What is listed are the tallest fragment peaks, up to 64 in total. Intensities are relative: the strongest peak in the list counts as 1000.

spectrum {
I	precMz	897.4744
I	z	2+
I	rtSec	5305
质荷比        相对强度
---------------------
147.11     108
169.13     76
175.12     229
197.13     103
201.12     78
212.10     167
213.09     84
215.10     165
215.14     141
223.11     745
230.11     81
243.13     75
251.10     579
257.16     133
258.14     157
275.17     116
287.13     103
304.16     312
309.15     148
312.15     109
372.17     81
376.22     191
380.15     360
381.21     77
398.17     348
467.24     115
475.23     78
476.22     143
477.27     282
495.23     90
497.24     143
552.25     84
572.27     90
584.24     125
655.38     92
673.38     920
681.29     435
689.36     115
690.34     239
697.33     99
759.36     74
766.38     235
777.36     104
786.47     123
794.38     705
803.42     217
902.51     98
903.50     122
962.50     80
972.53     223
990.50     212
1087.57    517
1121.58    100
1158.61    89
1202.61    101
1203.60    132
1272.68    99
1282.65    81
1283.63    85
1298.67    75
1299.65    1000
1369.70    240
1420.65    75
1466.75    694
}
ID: VDLPPNWGEIPVTTQK [99%]
Theoretical neutral mass: 1792.9359 Da
Error: -0.9 ppm
Backbone bonds with an ion: 12 of 15
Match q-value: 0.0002
Neutral mass: 1792.934 Da
Residues whose order the peaks leave open: V1-D2, G8-E9, P11-V12
Identified fragments: 147.11 y1, 275.17 y2, 376.22 y3, 477.27 y4, 673.38 y6, 786.47 y7, 972.53 y9, 1158.61 y10, 1272.68 y11, 1369.70 y12, 1466.75 y13, 215.10 b2, 1121.58 b10, 257.16 y2-18, 258.14 y2-17, 655.38 y6-18, 1299.65 b12-18, 309.15 internal PPN, 495.23 internal PPNW, 552.25 internal PPNWG, 584.24 internal PNWGE, 681.29 internal PPNWGE, 697.33 internal PNWGEI

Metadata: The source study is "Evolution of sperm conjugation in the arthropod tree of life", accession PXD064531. Digestion: trypsin. The instrument was Orbitrap Fusion Lumos.